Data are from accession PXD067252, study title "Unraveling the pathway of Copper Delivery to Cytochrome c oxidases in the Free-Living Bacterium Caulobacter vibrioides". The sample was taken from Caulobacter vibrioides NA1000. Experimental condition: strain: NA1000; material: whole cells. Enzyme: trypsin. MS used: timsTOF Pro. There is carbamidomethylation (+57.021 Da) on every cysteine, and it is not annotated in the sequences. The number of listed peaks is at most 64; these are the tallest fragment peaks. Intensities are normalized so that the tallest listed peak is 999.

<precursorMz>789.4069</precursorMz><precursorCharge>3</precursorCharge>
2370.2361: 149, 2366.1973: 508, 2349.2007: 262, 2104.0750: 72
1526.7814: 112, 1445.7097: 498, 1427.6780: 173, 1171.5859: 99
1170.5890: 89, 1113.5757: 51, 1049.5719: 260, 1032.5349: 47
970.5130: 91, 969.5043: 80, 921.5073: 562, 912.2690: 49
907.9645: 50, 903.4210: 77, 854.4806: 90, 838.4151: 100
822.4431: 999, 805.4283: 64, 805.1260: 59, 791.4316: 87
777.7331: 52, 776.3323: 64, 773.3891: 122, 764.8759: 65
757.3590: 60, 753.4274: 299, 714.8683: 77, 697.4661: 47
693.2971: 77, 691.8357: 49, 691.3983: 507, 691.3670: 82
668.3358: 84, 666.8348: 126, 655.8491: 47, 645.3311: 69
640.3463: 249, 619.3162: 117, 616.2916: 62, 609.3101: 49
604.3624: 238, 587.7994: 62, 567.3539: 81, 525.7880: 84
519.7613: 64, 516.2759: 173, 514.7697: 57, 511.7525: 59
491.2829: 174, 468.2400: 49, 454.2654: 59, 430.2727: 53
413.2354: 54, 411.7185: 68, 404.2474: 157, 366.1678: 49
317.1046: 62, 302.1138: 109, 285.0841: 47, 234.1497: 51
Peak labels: 404.2474: y4; 491.2829: y5; 604.3624: y6; 691.3983: y7; 822.4431: y8; 411.7185: y8++; 921.5073: y9; 1049.5719: y10; 655.8491: y13++; 302.1138: b2; 640.3463: b5; 753.4274: b6; 854.4806: b7; 969.5043: b8; 1113.5757: b10; 1170.5890: b11; 1445.7097: b13; 838.4151: b15++; 805.4283: y8-NH3; 1032.5349: y10-NH3; 516.2759: y10-H2O++; 519.7613: b9-H2O++; 1427.6780: b13-H2O; 1526.7814: b14-H2O; 2366.1973: parent; 454.2654: int(DKPI); 970.5130: b8 M+1; 1171.5859: b11 M+1
Interpretation: WDKPILTDSGGFQVMSLSGISK
Confidence: high, 99%
Chemical formula: C106H168N26O33S; Theoretical neutral mass: 2365.1988 Da; Error: +0.0 ppm; Intensity explained: 69%; Bond coverage: 15 of 21